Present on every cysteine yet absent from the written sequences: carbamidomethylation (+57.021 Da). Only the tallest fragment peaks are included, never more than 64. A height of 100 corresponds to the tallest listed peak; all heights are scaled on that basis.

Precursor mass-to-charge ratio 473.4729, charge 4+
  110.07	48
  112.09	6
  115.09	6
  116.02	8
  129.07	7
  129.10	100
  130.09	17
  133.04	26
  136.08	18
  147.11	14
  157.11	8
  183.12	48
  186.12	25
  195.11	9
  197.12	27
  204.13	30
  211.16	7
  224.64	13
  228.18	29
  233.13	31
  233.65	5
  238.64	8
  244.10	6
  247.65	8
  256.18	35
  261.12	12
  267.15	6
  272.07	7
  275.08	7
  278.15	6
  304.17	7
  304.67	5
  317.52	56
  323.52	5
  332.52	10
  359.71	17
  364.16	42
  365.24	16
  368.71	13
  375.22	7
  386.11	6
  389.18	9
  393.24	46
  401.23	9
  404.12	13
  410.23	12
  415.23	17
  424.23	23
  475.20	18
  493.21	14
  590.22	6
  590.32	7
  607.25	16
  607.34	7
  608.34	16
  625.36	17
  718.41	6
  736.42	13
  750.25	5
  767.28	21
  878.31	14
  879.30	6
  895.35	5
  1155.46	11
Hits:
* RVHTGGKPYQCNECGK [0.99]
Formula: C77H123N27O25S2; Precursor error: +0.0 ppm; Explained intensity: 70%; Backbone bonds with an ion: 12 of 15
Peak annotations: y1 (147.11); y2 (204.13); y3 (364.16); y4 (493.21); y5 (607.25); y6 (767.28); y7 (895.35); y9 (1155.46); b2 (256.18); b3 (393.24); b3 2+ (197.12); b4 2+ (247.65); b6 2+ (304.67); b7 (736.42); b7 2+ (368.71); y1-H2O (129.10); y1-NH3 (130.09); y2-H2O (186.12); y4-H2O (475.20); y5-NH3 (590.22); y6-NH3 (750.25); y7-NH3 (878.31); b3-H2O (375.22); b4-H2O 2+ (238.64); b5-H2O 2+ (267.15); b6-H2O (590.32); b7-H2O (718.41); b7-H2O 2+ (359.71); a2 (228.18); a3 (365.24); PY-CO internal (233.13); PY internal (261.12); CN internal (275.08); CNE-H2O internal (386.11); PYQ internal (389.18); CNE internal (404.12); H immonium (110.07); R-NH3 immonium (112.09); C(cam) immonium (133.04); Y immonium (136.08)

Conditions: Sample conditions: run type: standard. The fragments were produced by HCD. The sample consists of synthetic peptides.